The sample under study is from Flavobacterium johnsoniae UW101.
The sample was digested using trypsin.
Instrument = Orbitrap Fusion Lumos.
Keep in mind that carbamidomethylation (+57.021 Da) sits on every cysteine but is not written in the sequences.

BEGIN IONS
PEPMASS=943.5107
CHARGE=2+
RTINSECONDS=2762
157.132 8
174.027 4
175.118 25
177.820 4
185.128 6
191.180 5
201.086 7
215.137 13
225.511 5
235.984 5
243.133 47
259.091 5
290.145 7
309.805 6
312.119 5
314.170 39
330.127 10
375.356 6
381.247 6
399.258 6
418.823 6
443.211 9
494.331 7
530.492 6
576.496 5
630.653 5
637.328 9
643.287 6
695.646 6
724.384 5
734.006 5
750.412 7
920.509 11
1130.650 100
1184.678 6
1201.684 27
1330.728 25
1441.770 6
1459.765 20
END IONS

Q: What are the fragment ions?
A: 1130.650 y10, 243.133 b2, 314.170 b3, 1201.684 y11, 175.118 y1, 1330.728 y12, 1459.765 y13, 215.137 a2, 920.509 y8, 330.127 int. EEA, 443.211 int. EAIE, 637.328 y5, 157.132 int. AI-CO, 750.412 y6, 494.331 int. PIGLI, 201.086 int. EA, 290.145 y2, 1441.770 y13-H2O, 185.128 int. AI, 381.247 int. PIGL, 312.119 int. EEA-H2O, 259.091 int. EE

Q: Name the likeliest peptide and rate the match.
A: LEAIEEAPIGLIIAYDR
Estimated confidence: 99%

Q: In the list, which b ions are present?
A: b2 and b3.

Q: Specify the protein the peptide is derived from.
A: Nicotinate-nucleotide--dimethylbenzimidazole phosphoribosyltransferase (cobT, A5FNU1), residues 89 to 105.

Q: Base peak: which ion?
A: The peak at m/z 1130.650 is assigned to y10, which represents the last 10 residues (PIGLIIAYDR), charge 1+.

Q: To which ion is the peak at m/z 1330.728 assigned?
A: Ion: y12. m/z: 1330.728. Corresponds to the last 12 residues (EAPIGLIIAYDR), charge 1+.